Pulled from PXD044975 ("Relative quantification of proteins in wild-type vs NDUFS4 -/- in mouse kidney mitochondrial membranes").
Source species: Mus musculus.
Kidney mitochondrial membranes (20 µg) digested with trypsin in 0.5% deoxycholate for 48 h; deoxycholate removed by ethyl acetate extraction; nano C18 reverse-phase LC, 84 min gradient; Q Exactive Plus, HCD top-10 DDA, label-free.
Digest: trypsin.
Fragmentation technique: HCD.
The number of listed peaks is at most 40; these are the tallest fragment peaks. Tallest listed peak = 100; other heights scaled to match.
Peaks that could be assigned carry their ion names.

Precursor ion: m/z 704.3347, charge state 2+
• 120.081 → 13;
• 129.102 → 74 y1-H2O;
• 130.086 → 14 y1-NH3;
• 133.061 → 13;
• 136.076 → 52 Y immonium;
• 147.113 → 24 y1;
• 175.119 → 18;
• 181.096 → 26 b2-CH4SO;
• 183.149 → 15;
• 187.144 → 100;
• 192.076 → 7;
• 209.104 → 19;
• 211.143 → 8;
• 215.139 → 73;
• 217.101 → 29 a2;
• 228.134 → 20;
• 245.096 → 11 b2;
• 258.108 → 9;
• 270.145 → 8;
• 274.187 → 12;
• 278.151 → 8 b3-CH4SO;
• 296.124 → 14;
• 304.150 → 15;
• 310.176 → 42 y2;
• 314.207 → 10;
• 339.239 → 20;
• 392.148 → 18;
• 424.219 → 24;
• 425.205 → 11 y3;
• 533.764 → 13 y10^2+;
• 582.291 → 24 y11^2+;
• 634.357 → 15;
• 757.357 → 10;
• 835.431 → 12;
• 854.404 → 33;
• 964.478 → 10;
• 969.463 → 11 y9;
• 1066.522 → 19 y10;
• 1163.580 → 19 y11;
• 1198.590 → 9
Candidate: M[Oxidation]PPPGGYGPIDYK, 0.99
Mods: oxidation on M1 | Calculated mass: 1406.6540 Da | Precursor error: +0.6 ppm | Protein: NADH dehydrogenase [ubiquinone] 1 alpha subcomplex subunit 13 (Ndufa13, Q9ERS2) | Residues: 10-22 | Specificity: one end was not made by the enzyme